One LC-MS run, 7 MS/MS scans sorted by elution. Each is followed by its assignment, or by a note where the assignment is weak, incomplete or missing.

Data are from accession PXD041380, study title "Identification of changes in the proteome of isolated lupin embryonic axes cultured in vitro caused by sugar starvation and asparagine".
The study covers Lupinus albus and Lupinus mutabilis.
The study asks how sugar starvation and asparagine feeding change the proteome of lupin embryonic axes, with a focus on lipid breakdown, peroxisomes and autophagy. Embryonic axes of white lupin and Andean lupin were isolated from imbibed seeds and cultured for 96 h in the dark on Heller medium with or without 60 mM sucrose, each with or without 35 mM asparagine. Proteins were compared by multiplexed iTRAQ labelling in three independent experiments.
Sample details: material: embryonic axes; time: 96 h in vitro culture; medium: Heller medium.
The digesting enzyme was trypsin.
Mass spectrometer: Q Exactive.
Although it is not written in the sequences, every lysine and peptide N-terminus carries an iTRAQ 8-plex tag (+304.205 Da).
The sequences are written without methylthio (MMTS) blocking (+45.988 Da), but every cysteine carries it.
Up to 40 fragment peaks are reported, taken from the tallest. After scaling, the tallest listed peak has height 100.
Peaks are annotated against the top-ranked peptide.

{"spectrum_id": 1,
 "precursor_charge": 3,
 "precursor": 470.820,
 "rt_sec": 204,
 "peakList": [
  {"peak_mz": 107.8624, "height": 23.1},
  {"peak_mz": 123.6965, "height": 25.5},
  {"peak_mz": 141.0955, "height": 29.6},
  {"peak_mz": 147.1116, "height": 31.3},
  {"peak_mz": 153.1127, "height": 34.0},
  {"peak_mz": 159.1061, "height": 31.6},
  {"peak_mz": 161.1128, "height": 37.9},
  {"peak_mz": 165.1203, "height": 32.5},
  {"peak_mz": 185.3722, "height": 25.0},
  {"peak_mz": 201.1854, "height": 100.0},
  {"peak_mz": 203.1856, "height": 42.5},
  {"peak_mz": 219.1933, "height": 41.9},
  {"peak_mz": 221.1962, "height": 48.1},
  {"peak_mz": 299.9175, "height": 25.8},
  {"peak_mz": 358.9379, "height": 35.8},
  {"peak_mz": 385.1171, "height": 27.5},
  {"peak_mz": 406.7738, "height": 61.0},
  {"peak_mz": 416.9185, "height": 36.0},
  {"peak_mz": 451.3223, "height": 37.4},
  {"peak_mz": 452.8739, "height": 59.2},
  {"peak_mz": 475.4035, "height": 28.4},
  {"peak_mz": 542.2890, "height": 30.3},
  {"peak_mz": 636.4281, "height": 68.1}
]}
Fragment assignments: none made
Best hit: no peptide assigned
Observed mass: 1409.438 Da

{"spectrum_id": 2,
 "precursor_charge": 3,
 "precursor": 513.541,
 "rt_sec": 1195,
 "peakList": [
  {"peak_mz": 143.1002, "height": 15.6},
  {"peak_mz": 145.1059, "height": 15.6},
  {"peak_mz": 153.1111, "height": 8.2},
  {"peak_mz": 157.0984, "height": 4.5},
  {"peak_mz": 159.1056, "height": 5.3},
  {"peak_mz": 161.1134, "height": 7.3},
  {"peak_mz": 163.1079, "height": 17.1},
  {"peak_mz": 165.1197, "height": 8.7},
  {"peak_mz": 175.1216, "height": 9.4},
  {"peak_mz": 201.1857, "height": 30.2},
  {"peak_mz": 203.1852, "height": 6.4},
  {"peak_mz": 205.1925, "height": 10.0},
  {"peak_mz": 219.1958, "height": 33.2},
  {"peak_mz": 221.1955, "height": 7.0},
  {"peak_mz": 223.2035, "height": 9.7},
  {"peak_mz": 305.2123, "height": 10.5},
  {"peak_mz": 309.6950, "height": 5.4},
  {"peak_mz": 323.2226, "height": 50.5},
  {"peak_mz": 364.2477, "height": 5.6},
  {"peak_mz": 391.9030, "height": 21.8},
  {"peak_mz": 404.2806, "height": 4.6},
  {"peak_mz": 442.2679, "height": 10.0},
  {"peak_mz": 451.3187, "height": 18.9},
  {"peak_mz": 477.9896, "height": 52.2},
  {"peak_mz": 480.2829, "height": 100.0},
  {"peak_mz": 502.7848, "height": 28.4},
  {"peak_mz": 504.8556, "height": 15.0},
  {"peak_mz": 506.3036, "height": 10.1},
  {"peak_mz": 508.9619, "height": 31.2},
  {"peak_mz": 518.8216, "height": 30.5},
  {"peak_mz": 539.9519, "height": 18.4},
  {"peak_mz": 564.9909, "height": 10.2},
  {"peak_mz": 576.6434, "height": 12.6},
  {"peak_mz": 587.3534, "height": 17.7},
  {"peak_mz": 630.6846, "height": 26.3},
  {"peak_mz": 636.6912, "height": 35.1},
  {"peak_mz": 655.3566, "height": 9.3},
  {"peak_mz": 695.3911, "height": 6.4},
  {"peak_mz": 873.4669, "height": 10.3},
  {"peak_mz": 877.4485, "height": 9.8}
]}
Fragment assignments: none made
Best hit: none found
Observed mass: 1537.601 Da

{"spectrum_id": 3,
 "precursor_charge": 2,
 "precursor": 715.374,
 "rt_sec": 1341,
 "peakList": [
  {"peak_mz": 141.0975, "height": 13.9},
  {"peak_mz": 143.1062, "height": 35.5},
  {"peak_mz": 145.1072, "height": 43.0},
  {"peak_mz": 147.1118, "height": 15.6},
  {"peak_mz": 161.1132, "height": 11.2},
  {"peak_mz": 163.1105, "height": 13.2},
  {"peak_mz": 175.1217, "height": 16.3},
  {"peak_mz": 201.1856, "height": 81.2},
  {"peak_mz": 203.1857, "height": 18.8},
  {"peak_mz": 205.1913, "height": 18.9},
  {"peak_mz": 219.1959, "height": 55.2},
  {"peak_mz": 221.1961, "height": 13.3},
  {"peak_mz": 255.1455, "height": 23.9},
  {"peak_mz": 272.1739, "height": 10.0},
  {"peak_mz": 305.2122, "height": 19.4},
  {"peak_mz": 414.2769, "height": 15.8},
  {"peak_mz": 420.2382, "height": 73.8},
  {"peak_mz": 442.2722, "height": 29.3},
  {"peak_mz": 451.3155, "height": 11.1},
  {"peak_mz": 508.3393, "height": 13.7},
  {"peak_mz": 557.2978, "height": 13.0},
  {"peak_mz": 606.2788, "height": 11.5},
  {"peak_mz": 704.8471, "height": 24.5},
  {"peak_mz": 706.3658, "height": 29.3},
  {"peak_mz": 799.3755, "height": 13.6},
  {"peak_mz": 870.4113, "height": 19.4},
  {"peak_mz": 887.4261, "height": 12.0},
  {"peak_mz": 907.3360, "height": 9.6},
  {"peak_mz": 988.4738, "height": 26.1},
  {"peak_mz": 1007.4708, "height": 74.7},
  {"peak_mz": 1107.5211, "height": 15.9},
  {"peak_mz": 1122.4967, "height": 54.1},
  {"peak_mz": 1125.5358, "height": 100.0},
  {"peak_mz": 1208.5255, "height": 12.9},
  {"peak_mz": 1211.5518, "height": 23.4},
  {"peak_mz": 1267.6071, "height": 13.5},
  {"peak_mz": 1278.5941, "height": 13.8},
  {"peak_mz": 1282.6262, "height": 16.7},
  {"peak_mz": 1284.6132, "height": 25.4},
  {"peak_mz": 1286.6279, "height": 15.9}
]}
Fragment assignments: none made
Best hit: no confident match
Observed mass: 1428.733 Da

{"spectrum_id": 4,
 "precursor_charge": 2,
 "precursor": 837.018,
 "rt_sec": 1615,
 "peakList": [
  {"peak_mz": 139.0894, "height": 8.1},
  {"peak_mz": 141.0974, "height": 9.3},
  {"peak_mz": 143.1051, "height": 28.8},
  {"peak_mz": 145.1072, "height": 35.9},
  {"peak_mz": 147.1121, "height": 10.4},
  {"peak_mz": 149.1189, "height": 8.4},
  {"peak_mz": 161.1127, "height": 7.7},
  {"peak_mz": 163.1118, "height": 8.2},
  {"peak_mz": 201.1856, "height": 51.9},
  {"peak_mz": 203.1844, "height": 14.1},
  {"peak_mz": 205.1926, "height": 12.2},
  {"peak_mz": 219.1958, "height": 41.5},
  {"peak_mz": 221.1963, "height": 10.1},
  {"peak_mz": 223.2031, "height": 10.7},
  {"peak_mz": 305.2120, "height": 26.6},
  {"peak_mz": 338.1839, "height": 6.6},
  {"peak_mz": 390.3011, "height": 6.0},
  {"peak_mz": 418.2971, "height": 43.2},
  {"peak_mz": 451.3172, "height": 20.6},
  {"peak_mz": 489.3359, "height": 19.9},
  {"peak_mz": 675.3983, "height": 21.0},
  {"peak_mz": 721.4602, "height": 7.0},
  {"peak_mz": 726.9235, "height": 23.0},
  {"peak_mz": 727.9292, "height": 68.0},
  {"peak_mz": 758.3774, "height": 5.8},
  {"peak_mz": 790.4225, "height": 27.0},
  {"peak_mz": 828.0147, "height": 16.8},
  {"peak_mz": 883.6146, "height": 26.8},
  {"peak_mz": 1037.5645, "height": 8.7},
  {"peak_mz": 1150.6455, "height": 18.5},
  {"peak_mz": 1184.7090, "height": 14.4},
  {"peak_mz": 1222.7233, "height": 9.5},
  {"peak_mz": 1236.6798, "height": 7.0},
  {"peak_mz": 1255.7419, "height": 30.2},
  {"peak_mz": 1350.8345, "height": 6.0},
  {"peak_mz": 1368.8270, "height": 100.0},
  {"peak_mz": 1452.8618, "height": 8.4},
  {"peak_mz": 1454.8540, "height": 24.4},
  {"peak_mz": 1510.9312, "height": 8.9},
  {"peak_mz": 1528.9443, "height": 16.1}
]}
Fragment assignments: y1+ 451.3172; y2+ 883.6146; y5+ 1184.7090; y6+ 1255.7419; b1+ 418.2971; b2+ 489.3359; b4+ 675.3983; b5+ 790.4225; b6+ 1222.7233; a1+ 390.3011; prec-H2O++ 828.0147; tag ion 305.2120
Best hit: LAADDKK, probable
Calculated mass: 1672.0287 Da | Intensity explained: 32% | Bonds covered: 5 of 6 | Observed mass: 1672.021 Da

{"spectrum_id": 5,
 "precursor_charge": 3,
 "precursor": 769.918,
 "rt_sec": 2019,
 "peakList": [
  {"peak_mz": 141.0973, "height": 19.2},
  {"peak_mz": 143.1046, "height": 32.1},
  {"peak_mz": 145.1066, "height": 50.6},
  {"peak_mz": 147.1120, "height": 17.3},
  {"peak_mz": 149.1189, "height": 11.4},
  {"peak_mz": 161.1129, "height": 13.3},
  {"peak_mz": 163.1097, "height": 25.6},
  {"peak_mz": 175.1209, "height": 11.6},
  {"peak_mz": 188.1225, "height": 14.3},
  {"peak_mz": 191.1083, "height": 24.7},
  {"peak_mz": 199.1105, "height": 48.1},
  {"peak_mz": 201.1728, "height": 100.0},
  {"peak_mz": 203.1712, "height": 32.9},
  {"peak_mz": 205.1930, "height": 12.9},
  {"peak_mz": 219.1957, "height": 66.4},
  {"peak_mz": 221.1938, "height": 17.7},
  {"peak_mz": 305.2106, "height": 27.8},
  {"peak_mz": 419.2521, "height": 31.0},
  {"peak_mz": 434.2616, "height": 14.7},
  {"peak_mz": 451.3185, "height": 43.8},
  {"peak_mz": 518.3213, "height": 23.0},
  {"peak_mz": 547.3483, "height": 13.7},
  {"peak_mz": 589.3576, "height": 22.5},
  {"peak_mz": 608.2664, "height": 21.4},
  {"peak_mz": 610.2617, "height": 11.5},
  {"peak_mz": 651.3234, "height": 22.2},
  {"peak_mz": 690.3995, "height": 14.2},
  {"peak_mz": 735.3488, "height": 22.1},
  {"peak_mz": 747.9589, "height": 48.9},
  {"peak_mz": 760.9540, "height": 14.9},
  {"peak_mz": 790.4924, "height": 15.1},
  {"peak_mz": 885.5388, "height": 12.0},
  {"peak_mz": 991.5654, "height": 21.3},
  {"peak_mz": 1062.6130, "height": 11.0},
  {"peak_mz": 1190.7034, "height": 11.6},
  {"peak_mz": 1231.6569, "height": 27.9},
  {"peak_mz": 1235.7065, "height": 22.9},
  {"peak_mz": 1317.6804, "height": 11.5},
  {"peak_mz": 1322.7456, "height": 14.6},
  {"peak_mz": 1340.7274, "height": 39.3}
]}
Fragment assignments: none made
Best hit: none found
Observed mass: 2306.732 Da

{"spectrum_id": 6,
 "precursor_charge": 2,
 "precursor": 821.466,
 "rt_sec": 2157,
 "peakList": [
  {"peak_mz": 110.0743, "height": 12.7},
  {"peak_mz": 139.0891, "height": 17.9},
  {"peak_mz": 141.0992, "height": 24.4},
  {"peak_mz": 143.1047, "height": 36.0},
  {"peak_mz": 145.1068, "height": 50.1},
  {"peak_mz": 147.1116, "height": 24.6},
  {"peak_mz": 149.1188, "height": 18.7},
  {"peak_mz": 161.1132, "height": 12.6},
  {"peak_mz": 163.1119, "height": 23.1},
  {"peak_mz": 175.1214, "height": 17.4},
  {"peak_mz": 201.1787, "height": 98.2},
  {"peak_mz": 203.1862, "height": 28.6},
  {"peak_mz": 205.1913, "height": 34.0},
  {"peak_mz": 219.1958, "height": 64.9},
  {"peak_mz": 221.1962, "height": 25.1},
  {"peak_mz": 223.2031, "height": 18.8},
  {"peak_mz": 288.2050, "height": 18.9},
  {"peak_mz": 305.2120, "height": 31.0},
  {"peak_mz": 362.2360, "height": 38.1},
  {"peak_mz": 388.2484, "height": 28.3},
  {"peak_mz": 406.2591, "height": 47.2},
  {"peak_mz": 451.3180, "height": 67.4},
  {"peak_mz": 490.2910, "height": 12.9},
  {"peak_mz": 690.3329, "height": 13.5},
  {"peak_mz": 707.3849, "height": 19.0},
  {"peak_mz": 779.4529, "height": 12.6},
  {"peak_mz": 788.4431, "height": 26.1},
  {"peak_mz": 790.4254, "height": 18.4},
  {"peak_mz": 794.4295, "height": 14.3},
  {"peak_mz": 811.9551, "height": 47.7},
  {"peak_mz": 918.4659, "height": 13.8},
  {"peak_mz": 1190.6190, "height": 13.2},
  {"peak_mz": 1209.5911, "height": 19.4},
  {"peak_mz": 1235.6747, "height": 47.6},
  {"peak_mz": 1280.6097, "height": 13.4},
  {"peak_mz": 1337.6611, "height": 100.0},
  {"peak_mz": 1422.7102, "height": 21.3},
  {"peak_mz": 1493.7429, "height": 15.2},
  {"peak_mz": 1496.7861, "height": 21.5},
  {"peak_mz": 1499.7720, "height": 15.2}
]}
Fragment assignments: none made
Best hit: unidentified
Observed mass: 1640.917 Da

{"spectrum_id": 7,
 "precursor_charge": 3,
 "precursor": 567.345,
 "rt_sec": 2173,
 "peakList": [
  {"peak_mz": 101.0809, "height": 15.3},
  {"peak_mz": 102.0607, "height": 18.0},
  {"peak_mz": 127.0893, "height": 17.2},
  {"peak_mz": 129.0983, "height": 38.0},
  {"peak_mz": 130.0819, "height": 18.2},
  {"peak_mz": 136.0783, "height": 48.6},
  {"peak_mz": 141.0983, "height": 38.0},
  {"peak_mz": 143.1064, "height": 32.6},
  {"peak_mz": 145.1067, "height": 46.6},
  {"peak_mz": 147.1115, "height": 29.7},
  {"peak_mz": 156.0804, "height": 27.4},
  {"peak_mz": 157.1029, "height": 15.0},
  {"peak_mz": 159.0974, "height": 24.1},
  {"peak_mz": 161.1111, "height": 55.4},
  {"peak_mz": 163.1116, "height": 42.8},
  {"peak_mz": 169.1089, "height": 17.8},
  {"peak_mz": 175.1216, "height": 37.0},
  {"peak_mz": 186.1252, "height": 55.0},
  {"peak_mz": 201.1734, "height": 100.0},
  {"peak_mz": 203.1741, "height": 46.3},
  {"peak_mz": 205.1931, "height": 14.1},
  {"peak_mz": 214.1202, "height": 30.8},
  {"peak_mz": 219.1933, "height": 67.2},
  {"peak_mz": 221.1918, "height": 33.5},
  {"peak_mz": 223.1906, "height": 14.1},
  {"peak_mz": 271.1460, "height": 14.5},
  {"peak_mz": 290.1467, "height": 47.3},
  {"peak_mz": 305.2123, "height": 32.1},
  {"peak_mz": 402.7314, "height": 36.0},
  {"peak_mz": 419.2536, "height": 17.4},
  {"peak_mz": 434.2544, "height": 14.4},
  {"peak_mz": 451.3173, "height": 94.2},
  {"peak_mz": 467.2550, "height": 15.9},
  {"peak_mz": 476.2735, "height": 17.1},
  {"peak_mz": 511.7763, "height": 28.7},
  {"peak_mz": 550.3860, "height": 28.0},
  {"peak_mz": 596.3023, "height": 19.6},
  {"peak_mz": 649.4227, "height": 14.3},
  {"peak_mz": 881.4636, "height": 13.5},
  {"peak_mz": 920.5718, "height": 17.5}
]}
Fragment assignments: none made
Best hit: not identified
Observed mass: 1699.013 Da